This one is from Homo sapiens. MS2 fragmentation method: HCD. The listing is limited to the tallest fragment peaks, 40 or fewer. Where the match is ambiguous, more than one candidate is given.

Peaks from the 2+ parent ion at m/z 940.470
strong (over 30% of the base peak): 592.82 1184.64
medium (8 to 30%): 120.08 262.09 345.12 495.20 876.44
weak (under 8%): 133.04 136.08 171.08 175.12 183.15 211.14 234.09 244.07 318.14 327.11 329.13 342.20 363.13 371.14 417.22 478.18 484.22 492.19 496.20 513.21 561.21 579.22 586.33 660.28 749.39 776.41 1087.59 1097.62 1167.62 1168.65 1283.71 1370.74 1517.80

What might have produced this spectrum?
C[Carbamidomethyl]TTFSVPPLQTTGPFAR - 99%

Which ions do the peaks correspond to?
* 175.12 = y1
* 749.39 = y7
* 1087.59 = y10
* 1184.64 = y11
* 592.82 = y11^2+
* 1283.71 = y12
* 1370.74 = y13
* 1517.80 = y14
* 262.09 = b2
* 363.13 = b3
* 1167.62 = y11-17
* 244.07 = b2-18
* 345.12 = b3-18
* 492.19 = b4-18
* 579.22 = b5-18
* 133.04 = a1
* 234.09 = a2
* 183.15 = internal PL-28
* 211.14 = internal PL
* 120.08 = F immonium

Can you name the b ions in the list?
b2 and b3.

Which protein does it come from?
Cubilin (CUBN, O60494), residues 665 to 681.

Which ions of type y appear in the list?
y1, y7, y10, y11, y12, y13 and y14.

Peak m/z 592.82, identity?
Ion: y11^2+. m/z: 592.82. Corresponds to the last 11 residues (PPLQTTGPFAR), charge 2+.